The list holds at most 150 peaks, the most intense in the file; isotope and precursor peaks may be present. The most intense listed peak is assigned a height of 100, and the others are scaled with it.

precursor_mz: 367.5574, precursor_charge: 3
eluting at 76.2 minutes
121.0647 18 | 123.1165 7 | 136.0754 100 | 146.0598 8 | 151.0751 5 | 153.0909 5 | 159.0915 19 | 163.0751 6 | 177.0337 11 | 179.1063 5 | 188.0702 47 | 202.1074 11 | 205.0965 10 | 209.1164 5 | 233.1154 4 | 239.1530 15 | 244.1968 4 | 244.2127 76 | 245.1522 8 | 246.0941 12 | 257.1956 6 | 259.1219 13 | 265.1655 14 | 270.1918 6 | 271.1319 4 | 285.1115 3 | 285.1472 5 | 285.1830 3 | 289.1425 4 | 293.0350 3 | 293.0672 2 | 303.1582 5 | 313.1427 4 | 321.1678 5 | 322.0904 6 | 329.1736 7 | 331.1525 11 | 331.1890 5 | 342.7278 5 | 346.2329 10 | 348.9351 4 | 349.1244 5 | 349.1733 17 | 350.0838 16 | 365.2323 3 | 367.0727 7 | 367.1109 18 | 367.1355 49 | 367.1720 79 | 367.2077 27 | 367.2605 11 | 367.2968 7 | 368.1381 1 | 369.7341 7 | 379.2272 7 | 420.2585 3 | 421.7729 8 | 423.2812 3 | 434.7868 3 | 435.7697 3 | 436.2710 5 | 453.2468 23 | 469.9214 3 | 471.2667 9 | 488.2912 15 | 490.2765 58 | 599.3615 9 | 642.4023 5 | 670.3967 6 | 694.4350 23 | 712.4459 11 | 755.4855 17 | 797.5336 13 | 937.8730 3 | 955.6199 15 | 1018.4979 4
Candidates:
- RLSNKLLAW [90%]
Monoisotopic mass: 1099.6502 Da; Mass error: +0.1 ppm; Bond coverage: 5 of 8; Species: Homo sapiens; Neutral mass: 1099.650 Da
Explained peaks: 159.0915 immonium W, 205.0965 y1, 270.1918 b2, 471.2667 b4, 599.3615 b5, 694.4350 b6-H2O, 712.4459 b6

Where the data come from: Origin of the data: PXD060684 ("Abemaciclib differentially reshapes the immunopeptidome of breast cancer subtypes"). Source species: Homo sapiens. The sample: strain: CAMA-1; material: cell line; health: breast adenocarcinoma (HR+); treatment: abemaciclib. The spectra come from peptides that were not subjected to protease digestion. Measurements were performed with LTQ FT as the instrument.